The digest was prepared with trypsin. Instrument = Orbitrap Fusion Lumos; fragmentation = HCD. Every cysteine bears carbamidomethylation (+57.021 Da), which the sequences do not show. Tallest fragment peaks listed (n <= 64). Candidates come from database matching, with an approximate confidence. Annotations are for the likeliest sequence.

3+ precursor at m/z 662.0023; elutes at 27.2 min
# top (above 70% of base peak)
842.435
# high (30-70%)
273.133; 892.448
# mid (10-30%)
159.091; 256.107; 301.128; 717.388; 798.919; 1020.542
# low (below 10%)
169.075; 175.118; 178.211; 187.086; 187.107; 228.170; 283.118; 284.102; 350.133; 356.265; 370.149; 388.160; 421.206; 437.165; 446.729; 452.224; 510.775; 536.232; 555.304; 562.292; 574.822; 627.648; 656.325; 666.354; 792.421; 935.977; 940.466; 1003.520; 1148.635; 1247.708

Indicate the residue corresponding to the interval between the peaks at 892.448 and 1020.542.
The difference is 128.094, which corresponds to lysine (K), residue mass 128.095.

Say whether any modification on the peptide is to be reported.
None.

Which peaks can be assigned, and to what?
175.12 [y1], 452.22 [y3], 666.35 [y5], 892.45 [y7], 446.73 [y7(2+)], 1020.54 [y8], 510.78 [y8(2+)], 1148.64 [y9], 574.82 [y9(2+)], 1247.71 [y10], 717.39 [y12(2+)], 798.92 [y13(2+)], 842.44 [y14(2+)], 301.13 [b2], 388.16 [b3], 1003.52 [y8-NH3], 283.12 [b2-H2O], 284.10 [b2-NH3], 370.15 [b3-H2O], 273.13 [a2], 656.33 [p-NH3(3+)], 228.17 [VK internal], 350.13 [YGE internal], 356.27 [VKK internal], 437.17 [SYGE internal], 159.09 [imm W]

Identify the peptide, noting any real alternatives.
NWSYGEVKKPETINYR
Match confidence: 0.99

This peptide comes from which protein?
DNA-directed RNA polymerase subunit beta' (rpoC, A0QS66), residues 22 to 37.

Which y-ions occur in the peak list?
y1, y3, y5, y7, y8, y9, y10, y12, y13 and y14.

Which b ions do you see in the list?
b2 and b3.